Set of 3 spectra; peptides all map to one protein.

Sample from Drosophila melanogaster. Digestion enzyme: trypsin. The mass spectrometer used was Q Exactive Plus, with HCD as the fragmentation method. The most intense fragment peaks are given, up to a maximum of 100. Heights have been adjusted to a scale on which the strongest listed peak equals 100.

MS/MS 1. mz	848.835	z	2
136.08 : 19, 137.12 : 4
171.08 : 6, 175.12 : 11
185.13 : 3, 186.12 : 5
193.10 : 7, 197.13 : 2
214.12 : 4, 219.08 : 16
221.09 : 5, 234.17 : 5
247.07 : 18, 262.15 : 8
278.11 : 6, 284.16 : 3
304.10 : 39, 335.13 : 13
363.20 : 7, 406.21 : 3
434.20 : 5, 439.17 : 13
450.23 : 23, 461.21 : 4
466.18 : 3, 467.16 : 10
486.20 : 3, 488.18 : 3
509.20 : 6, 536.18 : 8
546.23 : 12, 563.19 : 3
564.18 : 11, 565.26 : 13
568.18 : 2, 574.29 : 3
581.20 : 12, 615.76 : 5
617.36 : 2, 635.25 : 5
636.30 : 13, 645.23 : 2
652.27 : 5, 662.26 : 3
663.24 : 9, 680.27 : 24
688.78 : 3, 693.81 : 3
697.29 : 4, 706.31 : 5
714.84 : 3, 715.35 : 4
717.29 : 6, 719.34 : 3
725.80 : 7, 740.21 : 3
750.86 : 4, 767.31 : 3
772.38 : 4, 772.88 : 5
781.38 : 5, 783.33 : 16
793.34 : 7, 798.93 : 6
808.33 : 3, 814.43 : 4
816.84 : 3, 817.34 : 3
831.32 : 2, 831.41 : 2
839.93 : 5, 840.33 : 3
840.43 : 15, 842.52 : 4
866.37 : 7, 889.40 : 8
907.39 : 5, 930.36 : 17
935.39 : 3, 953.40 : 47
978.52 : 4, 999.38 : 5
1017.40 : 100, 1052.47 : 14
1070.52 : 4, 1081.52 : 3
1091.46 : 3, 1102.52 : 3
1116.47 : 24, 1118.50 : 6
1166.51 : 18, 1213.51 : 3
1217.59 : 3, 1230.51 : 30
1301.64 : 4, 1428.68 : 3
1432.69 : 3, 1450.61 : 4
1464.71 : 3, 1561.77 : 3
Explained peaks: 175.12 [y(1) +R] | 262.15 [y(2) +S] | 363.20 [y(3) +T] | 450.23 [y(4) +S] | 565.26 [y(5) +D] | 636.30 [y(6) +A] | 783.33 [y(7) +M[+15.9949]] | 930.36 [y(8) +M[+15.9949]] | 1017.40 [y(9) +S] | 509.20 [y(9)^2+] | 1116.47 [y(10) +V] | 1230.51 [y(11) +N] | 615.76 [y(11)^2+] | 697.29 [y(12)^2+ +Y] | 725.80 [y(13)^2+ +G] | 247.07 [b(2) +DM] | 304.10 [b(3) +G] | 467.16 [b(4) +Y] | 581.20 [b(5) +N] | 680.27 [b(6) +V] | 767.31 [b(7) +S] | 866.37 [y(8)-CH4SO] | 953.40 [y(9)-CH4SO] | 999.38 [y(9)-H2O] | 1052.47 [y(10)-CH4SO] | 1166.51 [y(11)-CH4SO] | 688.78 [y(12)-NH3^2+] | 693.81 [y(13)-CH4SO^2+] | 717.29 [y(13)-NH3^2+] | 563.19 [b(5)-H2O] | 564.18 [b(5)-NH3] | 662.26 [b(6)-H2O] | 663.24 [b(6)-NH3] | 219.08 [a(2)] | 439.17 [a(4)] | 652.27 [a(6)] | 816.84 [p-CH4SO^2+] | 186.12 [int NV-CO] | 193.10 [int GY-CO] | 214.12 [int NV] | 221.09 [int GY] | 278.11 [int YN] | 335.13 [int GYN] | 434.20 [int GYNV] | 466.18 [int MGYN] | 136.08 [Y immonium] | 817.34 [p-CH4SO^2+ 13C]
Sequence: DMGYNVSM[+15.9949]M[+15.9949]ADSTSR 0.99

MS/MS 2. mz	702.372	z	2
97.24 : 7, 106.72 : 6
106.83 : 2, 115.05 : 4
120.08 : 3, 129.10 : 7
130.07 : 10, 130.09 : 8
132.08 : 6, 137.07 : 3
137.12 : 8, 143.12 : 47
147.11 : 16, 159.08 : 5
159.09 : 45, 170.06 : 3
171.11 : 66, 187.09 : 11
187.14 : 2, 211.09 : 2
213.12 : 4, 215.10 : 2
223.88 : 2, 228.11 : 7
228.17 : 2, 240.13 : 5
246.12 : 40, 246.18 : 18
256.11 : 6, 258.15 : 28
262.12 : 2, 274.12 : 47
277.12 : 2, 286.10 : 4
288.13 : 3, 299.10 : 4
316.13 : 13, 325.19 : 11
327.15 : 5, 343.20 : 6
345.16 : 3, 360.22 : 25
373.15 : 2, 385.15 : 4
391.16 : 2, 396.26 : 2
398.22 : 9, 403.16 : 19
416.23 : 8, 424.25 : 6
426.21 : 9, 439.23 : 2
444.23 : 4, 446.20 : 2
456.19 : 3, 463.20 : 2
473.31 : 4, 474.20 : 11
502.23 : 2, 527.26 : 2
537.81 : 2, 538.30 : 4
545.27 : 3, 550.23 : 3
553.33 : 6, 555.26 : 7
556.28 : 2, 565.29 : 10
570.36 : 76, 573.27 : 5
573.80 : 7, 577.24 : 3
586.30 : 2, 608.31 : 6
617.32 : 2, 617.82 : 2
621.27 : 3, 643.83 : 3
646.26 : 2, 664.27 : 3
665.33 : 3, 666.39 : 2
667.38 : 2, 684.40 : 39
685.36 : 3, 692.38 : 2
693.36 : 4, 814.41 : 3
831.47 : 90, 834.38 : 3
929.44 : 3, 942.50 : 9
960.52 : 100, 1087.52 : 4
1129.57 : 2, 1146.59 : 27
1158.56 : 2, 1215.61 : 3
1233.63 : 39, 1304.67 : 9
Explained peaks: 147.11 [y(1) +K] | 246.18 [y(2) +V] | 360.22 [y(3) +N] | 473.31 [y(4) +L] | 570.36 [y(5) +P] | 684.40 [y(6) +N] | 831.47 [y(7) +F] | 960.52 [y(8) +E] | 1146.59 [y(9) +W] | 573.80 [y(9)^2+] | 1233.63 [y(10) +S] | 617.32 [y(10)^2+] | 1304.67 [y(11) +A] | 171.11 [b(2) +VA] | 258.15 [b(3) +S] | 444.23 [b(4) +W] | 573.27 [b(5) +E] | 834.38 [b(7) +FN] | 1158.56 [b(10) +PLN] | 129.10 [y(1)-H2O] | 130.09 [y(1)-NH3] | 228.17 [y(2)-H2O] | 343.20 [y(3)-NH3] | 553.33 [y(5)-NH3] | 667.38 [y(6)-NH3] | 942.50 [y(8)-H2O] | 1129.57 [y(9)-NH3] | 565.29 [y(9)-NH3^2+] | 1215.61 [y(10)-H2O] | 608.31 [y(10)-H2O^2+] | 643.83 [y(11)-H2O^2+] | 240.13 [b(3)-H2O] | 426.21 [b(4)-H2O] | 555.26 [b(5)-H2O] | 143.12 [a(2)] | 416.23 [a(4)] | 545.27 [a(5)] | 693.36 [p-H2O^2+] | 159.08 [int AS] | 246.12 [int SW-CO] | 256.11 [int SW-H2O] | 262.12 [int FN] | 274.12 [int SW] | 277.12 [int EF] | 288.13 [int WE-CO] | 316.13 [int WE] | 325.19 [int NPL] | 327.15 [int ASW-H2O] | 345.16 [int ASW] | 373.15 [int EFN-H2O] | 385.15 [int SWE-H2O] | 391.16 [int EFN] | 403.16 [int SWE] | 424.25 [int PLNV] | 439.23 [int NPLN] | 463.20 [int WEF] | 474.20 [int ASWE] | 550.23 [int SWEF] | 577.24 [int WEFN] | 120.08 [F immonium] | 159.09 [W immonium] | 617.82 [y(10)^2+ 13C]
Sequence: VASWEFNPLNVK 0.99

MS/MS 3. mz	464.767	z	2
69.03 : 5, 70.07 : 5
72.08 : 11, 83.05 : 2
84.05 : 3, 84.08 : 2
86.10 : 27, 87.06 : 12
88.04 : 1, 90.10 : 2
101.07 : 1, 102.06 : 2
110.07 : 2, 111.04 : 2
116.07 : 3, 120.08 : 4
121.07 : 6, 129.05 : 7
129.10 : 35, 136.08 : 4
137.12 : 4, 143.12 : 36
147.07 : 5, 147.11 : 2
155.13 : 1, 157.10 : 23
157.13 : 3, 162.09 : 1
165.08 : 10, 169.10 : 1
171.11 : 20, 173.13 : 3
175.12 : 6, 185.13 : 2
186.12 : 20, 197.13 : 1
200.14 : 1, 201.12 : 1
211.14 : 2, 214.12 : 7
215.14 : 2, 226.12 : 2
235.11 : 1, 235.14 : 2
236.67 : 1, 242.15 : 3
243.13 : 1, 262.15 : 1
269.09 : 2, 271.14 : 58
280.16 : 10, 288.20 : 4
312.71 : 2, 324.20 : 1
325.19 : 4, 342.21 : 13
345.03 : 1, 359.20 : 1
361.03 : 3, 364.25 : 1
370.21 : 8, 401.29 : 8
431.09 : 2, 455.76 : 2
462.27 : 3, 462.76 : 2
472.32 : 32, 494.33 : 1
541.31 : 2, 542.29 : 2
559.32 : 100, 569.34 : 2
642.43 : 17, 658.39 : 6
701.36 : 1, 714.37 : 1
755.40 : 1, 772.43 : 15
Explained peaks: 175.12 [y(1) +R] | 262.15 [y(2) +S] | 462.27 [y(4) +SL] | 559.32 [y(5) +P] | 280.16 [y(5)^2+] | 658.39 [y(6) +V] | 772.43 [y(7) +N] | 157.10 [b(2) +GV] | 271.14 [b(3) +N] | 370.21 [b(4) +V] | 541.31 [y(5)-H2O] | 542.29 [y(5)-NH3] | 755.40 [y(7)-NH3] | 129.10 [a(2)] | 342.21 [a(4)] | 455.76 [p-H2O^2+] | 173.13 [int SL-CO] | 186.12 [int VN-CO] | 197.13 [int VP] | 201.12 [int SL] | 214.12 [int VN] | 70.07 [P immonium] | 72.08 [V immonium] | 86.10 [L/I immonium] | 87.06 [N immonium]
Sequence: GVNVPSLSR 0.99

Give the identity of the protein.
V-type proton ATPase catalytic subunit A isoform 2 (Vha68-2, Q27331).

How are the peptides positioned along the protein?
GVNVPSLSR (119-127), VASWEFNPLNVK (128-139), DMGYNVSMMADSTSR (336-350).

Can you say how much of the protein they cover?
The covered part amounts to 36 of 614 residues (6%).